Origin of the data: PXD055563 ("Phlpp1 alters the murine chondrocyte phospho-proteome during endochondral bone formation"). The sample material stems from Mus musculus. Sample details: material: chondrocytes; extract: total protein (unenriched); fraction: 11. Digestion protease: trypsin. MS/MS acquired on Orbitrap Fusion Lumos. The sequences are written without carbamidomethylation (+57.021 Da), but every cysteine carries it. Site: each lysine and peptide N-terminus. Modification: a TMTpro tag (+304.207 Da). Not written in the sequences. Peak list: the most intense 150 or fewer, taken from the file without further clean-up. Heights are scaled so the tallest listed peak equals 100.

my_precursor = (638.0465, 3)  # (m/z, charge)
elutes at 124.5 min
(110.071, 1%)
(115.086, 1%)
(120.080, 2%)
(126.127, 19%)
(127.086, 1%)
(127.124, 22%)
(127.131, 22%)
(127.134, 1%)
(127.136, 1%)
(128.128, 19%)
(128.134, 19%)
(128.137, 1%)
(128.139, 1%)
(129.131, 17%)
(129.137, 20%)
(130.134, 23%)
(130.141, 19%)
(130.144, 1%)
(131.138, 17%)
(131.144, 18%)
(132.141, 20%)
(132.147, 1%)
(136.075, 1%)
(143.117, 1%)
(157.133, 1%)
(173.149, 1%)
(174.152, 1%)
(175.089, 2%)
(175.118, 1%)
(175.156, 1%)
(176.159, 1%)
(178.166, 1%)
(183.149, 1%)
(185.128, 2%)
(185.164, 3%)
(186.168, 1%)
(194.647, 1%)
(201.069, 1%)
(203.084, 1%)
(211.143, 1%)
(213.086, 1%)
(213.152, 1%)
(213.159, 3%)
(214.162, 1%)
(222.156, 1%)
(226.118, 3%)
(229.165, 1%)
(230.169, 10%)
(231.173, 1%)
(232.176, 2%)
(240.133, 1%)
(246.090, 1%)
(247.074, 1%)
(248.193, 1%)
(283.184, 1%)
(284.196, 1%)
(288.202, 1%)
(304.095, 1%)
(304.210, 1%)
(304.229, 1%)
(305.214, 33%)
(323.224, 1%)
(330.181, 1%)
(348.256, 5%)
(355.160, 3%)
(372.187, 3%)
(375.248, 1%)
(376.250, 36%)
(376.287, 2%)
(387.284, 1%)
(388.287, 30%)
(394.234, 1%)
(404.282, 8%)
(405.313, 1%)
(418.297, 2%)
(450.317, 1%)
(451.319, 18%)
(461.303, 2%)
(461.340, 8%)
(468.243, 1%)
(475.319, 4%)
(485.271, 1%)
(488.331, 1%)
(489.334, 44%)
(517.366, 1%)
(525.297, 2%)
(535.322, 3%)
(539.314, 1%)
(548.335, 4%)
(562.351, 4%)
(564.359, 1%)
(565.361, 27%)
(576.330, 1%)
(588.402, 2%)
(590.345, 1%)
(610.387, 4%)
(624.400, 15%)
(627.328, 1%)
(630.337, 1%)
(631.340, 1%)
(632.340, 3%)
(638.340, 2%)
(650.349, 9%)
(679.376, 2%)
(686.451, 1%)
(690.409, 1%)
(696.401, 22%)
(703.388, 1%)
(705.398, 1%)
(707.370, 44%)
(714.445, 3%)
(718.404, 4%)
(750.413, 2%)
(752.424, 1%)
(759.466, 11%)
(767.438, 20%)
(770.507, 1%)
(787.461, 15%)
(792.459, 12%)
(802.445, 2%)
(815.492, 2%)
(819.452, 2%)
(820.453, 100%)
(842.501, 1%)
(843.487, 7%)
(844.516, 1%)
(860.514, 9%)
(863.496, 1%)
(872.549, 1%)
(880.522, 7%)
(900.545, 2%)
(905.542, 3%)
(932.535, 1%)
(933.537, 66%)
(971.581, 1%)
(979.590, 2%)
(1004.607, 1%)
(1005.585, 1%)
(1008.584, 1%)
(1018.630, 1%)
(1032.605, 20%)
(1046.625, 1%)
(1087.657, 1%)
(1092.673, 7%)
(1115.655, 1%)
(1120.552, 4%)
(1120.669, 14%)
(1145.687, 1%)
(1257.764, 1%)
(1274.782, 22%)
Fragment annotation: 451.319 (y1+); 565.361 (y2+); 283.184 (y2++); 696.401 (y3+); 767.438 (y4+); 880.522 (y5+); 979.590 (y6+); 1092.673 (y7+); 404.282 (b1+); 535.322 (b2+); 650.349 (b3+); 707.370 (b4+); 820.453 (b5+); 933.537 (b6+); 1032.605 (b7+); 1145.687 (b8+); 548.335 (y2-NH3+); 679.376 (y3-NH3+); 750.413 (y4-NH3+); 863.496 (y5-NH3+); 632.340 (b3-H2O+); 802.445 (b5-H2O+); 376.287 (a1+); 792.459 (a5+); 905.542 (a6+); 1004.607 (a7+); 157.133 (int(IA-CO)); 175.089 (int(AM-CO)); 185.128 (int(IA)); 185.164 (int(LV-CO)); 203.084 (int(AM)); 213.159 (int(LV)); 246.090 (int(MN)); 247.074 (int(MD)); 284.196 (int(GLL)); 304.095 (int(MDG)); 305.214 (cleaved tag); 126.127 (reporter ion); 127.124 (reporter ion); 127.131 (reporter ion); 127.134 (reporter ion); 127.136 (reporter ion); 128.128 (reporter ion); 128.134 (reporter ion); 128.137 (reporter ion); 128.139 (reporter ion); 129.131 (reporter ion); 129.137 (reporter ion); 130.134 (reporter ion); 130.141 (reporter ion); 130.144 (reporter ion); 131.138 (reporter ion); 131.144 (reporter ion); 132.141 (reporter ion); 132.147 (reporter ion); 186.168 (int(LV-CO) isotope); 214.162 (int(LV) isotope)
Match: VMDGLLVIAMNK (firm, 99%)
Modifications: only the fixed ones; Monoisotopic mass: 1911.1183 Da; Intensity explained: 68%; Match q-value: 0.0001; Protein's organism: Mus musculus; Neutral mass: 1911.118 Da; Order taken from the database: none